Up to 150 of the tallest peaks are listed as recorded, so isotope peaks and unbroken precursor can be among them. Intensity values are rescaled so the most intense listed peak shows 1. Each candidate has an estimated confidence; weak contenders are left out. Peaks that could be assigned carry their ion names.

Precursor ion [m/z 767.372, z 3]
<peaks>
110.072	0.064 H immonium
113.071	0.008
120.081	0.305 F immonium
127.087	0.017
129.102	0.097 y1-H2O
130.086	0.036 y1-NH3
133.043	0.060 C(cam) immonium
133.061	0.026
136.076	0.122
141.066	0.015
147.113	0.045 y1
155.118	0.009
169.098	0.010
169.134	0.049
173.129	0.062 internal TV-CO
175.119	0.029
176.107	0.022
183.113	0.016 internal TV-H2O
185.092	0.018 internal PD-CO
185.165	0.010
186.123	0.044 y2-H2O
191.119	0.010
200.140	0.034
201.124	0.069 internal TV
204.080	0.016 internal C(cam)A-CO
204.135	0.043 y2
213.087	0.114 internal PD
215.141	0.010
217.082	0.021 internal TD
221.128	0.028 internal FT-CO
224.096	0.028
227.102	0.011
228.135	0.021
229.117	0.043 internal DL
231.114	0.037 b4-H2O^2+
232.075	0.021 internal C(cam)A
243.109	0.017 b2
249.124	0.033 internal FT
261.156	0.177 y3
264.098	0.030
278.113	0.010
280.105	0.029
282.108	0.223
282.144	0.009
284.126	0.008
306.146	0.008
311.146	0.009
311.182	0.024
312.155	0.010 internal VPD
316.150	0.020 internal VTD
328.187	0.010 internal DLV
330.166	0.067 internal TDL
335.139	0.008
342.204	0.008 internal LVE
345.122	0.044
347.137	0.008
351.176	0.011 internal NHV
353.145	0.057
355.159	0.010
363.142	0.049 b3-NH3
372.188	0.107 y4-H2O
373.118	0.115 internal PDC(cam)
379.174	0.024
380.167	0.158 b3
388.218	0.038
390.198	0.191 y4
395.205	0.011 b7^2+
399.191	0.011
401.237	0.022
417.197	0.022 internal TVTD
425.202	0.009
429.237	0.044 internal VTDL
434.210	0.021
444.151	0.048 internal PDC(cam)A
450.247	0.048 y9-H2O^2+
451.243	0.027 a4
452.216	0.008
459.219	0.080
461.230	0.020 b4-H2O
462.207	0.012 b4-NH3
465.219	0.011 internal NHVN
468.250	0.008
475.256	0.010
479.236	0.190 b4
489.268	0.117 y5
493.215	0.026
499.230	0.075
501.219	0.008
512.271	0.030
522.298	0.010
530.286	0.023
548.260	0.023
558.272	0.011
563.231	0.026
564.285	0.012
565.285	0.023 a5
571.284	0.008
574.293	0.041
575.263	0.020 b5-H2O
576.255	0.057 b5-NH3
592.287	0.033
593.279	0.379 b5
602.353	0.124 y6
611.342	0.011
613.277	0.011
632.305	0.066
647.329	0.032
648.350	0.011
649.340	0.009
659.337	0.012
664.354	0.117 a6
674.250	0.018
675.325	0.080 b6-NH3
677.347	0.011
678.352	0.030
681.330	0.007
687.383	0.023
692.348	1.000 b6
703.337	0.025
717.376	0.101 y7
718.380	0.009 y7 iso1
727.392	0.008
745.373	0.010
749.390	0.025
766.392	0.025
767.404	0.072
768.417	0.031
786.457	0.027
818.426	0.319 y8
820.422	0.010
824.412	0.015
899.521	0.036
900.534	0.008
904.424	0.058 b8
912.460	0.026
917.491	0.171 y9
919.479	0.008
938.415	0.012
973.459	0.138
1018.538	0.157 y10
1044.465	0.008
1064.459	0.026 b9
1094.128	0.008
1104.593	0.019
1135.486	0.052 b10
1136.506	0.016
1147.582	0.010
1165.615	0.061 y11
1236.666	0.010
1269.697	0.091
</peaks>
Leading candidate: (cam)-ANHVNVPDC(cam)AFTVTDLVEGGK - 0.75
Neutral mass: 2299.094 Da

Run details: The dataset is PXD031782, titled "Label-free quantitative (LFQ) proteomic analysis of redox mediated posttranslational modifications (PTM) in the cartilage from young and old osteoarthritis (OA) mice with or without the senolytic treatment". Material from Mus musculus was analysed. Recorded for this sample: strain: C57BL/6; material: knee joint cartilage; health: osteoarthritis (anterior cruciate ligament transection). Proteins were proteolysed with trypsin. Analysis was carried out on Q Exactive HF.